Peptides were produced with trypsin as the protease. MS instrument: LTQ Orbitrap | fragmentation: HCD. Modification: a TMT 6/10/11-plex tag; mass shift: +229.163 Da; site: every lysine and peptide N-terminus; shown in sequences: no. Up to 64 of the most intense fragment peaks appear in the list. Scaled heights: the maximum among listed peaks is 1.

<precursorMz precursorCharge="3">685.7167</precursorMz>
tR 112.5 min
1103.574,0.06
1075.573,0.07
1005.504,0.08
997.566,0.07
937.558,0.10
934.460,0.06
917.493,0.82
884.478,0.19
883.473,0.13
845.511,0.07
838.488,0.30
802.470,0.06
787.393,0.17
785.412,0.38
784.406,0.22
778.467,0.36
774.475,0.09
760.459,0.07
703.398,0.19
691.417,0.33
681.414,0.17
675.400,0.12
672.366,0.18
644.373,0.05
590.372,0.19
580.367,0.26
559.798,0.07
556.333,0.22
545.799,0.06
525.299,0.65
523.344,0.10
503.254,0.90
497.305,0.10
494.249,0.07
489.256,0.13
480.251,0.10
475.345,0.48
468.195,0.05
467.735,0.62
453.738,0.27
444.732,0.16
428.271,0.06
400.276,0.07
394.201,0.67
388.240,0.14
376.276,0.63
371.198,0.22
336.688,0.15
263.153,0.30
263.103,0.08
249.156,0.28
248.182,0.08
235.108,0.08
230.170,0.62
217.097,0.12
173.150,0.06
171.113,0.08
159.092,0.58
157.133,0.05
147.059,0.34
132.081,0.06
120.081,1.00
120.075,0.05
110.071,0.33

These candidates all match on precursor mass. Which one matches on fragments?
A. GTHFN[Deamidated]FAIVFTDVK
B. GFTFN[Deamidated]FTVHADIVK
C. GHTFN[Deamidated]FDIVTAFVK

Option A, GTHFN[Deamidated]FAIVFTDVK. Matches among the b and y ions: 18 for A, 3 for B and 10 for C.

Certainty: very strong, 99%
Annotated peaks: 376.276 is y1; 475.345 is y2; 590.372 is y3; 691.417 is y4; 838.488 is y5; 937.558 is y6; 388.240 is b2; 525.299 is b3; 263.153 is b3^2+; 672.366 is b4; 336.688 is b4^2+; 787.393 is b5; 394.201 is b5^2+; 934.460 is b6; 467.735 is b6^2+; 1005.504 is b7; 503.254 is b7^2+; 559.798 is b8^2+; 494.249 is b7-H2O^2+; 497.305 is a3; 644.373 is a4; 235.108 is int. FN[Deamidated]-CO; 263.103 is int. FN[Deamidated]; 110.071 is imm. H; 120.081 is imm. F; 230.170 is intact tag